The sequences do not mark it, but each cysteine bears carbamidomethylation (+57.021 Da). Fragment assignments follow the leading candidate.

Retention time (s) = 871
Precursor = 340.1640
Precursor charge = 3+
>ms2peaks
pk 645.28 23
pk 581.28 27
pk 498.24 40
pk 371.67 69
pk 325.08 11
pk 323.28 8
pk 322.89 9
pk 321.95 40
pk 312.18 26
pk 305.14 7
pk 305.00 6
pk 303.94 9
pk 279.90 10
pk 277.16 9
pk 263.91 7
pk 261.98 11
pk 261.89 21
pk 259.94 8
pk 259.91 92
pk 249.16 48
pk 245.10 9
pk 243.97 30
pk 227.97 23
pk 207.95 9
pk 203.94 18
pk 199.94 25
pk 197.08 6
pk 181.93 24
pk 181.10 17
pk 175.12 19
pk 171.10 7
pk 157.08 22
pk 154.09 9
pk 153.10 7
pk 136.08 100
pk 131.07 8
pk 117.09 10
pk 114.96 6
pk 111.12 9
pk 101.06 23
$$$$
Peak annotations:
mz,ion
175.12,y1+
312.18,y2+
498.24,y4+
645.28,y5+
371.67,y6++
277.16,b2+
581.28,y5-CH4SO+
249.16,a2+
136.08,immonium Y
Putative peptide: IYPM(+15.99)GEHR (confidence 99%)
Monoisotopic mass: 1017.4702 Da; Precursor error: -0.0 ppm; Matched intensity: 42%; Neutral mass: 1017.470 Da

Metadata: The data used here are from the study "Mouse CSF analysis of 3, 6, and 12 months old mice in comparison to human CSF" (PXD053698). The study's record names Homo sapiens and Mus musculus. Sample details: material: cerebrospinal fluid. The proteins were cleaved with trypsin. MS instrument: Q Exactive | fragmentation: HCD.